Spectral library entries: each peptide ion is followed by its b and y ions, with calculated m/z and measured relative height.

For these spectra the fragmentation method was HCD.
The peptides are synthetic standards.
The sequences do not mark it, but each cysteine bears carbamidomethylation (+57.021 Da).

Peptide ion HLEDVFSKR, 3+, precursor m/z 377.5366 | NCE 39
```text
175.119 / 0.91 (y1)
195.627 / 0.03 (y3^2+)
251.150 / 1.00 (b2)
269.161 / 0.08 (y4^2+)
303.214 / 0.19 (y2)
318.695 / 0.01 (y5^2+)
380.193 / 0.17 (b3)
390.246 / 1.00 (y3)
495.220 / 0.76 (b4)
537.314 / 0.54 (y4)
594.288 / 0.05 (b5)
636.383 / 0.05 (y5)
751.410 / 0.04 (y6)
880.452 / 0.02 (y7)
```

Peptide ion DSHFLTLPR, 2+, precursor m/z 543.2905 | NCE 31
```text
175.119 / 0.05 (y1)
203.066 / 0.01 (b2)
272.172 / 0.12 (y2)
340.125 / 0.44 (b3)
385.256 / 0.09 (y3)
442.261 / 0.59 (y7^2+)
485.777 / 0.14 (y8^2+)
486.303 / 0.39 (y4)
487.194 / 0.20 (b4)
599.388 / 0.78 (y5)
600.278 / 0.07 (b5)
701.325 / 0.02 (b6)
746.456 / 1.00 (y6)
814.409 / 0.01 (b7)
883.515 / 0.05 (y7)
```

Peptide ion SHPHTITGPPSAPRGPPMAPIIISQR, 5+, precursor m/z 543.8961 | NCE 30
```text
175.119 / 0.13 (y1)
225.098 / 0.18 (b2)
225.119 / 0.02 (b6^3+)
280.632 / 0.01 (b5^2+)
303.178 / 0.05 (y2)
308.692 / 0.02 (y5^2+)
337.174 / 0.03 (b6^2+)
387.698 / 0.02 (b7^2+)
390.210 / 0.50 (y3)
413.761 / 0.32 (y7^2+)
416.209 / 0.10 (b8^2+)
459.210 / 0.03 (b4)
464.735 / 0.16 (b9^2+)
498.592 / 0.50 (b15^3+)
503.294 / 0.80 (y4)
513.262 / 0.03 (b10^2+)
530.943 / 0.43 (b16^3+)
556.778 / 0.02 (b11^2+)
560.258 / 0.05 (b5)
563.294 / 0.12 (b17^3+)
592.296 / 0.02 (b12^2+)
606.974 / 0.18 (b18^3+)
616.378 / 1.00 (y5)
630.653 / 0.17 (b19^3+)
673.342 / 0.08 (b6)
729.462 / 0.28 (y6)
738.393 / 0.07 (b22^3+)
747.384 / 0.39 (b15^2+)
774.389 / 0.05 (b7)
795.910 / 0.05 (b16^2+)
826.515 / 0.27 (y7)
831.411 / 0.16 (b8)
909.957 / 0.37 (b18^2+)
945.476 / 0.42 (b19^2+)
1050.544 / 0.05 (b21^2+)
```

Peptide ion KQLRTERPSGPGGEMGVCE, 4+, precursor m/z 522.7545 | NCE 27
```text
148.060 / 0.29 (y1)
308.091 / 0.43 (y2)
407.159 / 0.01 (y3)
455.585 / 0.01 (b13^3+)
498.599 / 0.11 (b14^3+)
542.279 / 0.09 (b15^3+)
561.286 / 0.44 (b16^3+)
594.309 / 0.06 (b17^3+)
647.652 / 0.03 (b18^3+)
654.363 / 0.01 (b12^2+)
682.873 / 0.02 (b13^2+)
747.395 / 0.33 (b14^2+)
812.915 / 0.06 (b15^2+)
841.426 / 1.00 (b16^2+)
890.960 / 0.24 (b17^2+)
```

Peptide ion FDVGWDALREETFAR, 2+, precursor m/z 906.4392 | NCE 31
```text
175.119 / 0.08 (y1)
246.156 / 0.01 (y2)
263.103 / 0.04 (b2)
362.171 / 0.01 (b3)
393.224 / 0.01 (y3)
419.193 / 0.01 (b4)
454.733 / 0.01 (y7^2+)
494.272 / 0.06 (y4)
511.275 / 0.01 (y8^2+)
546.793 / 0.28 (y9^2+)
604.307 / 0.03 (y10^2+)
605.272 / 0.01 (b5)
623.315 / 0.03 (y5)
697.347 / 0.01 (y11^2+)
720.299 / 0.01 (b6)
725.857 / 0.03 (y12^2+)
752.357 / 0.03 (y6)
775.392 / 1.00 (y13^2+)
832.905 / 0.01 (y14^2+)
1060.521 / 0.01 (b9)
1189.564 / 0.02 (b10)
1318.606 / 0.03 (b11)
1419.654 / 0.01 (b12)
1566.722 / 0.01 (b13)
1637.759 / 0.02 (b14)
```

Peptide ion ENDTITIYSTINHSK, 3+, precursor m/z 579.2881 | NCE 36
```text
147.113 / 0.33 (y1)
234.145 / 0.18 (y2)
359.120 / 0.10 (b3)
371.204 / 0.47 (y3)
475.241 / 0.17 (y8^2+)
485.247 / 0.57 (y4)
598.331 / 0.31 (y5)
699.378 / 0.42 (y6)
786.410 / 0.82 (y7)
949.474 / 1.00 (y8)
1062.558 / 0.21 (y9)
1163.605 / 0.13 (y10)
```

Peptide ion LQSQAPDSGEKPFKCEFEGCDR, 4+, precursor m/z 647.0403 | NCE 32
```text
175.119 / 0.17 (y1)
242.150 / 0.34 (b2)
290.146 / 0.05 (y2)
507.198 / 0.23 (y4)
600.742 / 0.06 (y9^2+)
615.935 / 0.15 (y15^3+)
636.241 / 0.17 (y5)
686.628 / 0.56 (y17^3+)
710.307 / 0.23 (y18^3+)
722.803 / 0.28 (y11^2+)
783.309 / 0.14 (y6)
786.850 / 0.11 (y12^2+)
879.882 / 0.13 (y14^2+)
912.352 / 0.08 (y7)
923.398 / 0.33 (y15^2+)
980.912 / 0.17 (y16^2+)
1029.438 / 1.00 (y17^2+)
1064.957 / 0.36 (y18^2+)
1072.382 / 0.15 (y8)
1444.598 / 0.26 (y11)
```

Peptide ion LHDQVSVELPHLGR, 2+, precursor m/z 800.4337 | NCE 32
```text
175.119 / 0.15 (y1)
232.140 / 0.17 (y2)
251.150 / 1.00 (b2)
345.224 / 0.03 (y3)
366.177 / 0.44 (b3)
494.236 / 0.34 (b4)
579.336 / 0.62 (y5)
593.304 / 0.32 (b5)
680.336 / 0.03 (b6)
692.420 / 0.35 (y6)
743.892 / 0.38 (y13^2+)
779.405 / 0.06 (b7)
821.463 / 0.30 (y7)
908.447 / 0.14 (b8)
920.531 / 0.14 (y8)
1007.563 / 0.92 (y9)
1021.531 / 0.12 (b9)
1106.632 / 0.38 (y10)
1234.690 / 0.31 (y11)
1349.717 / 0.56 (y12)
```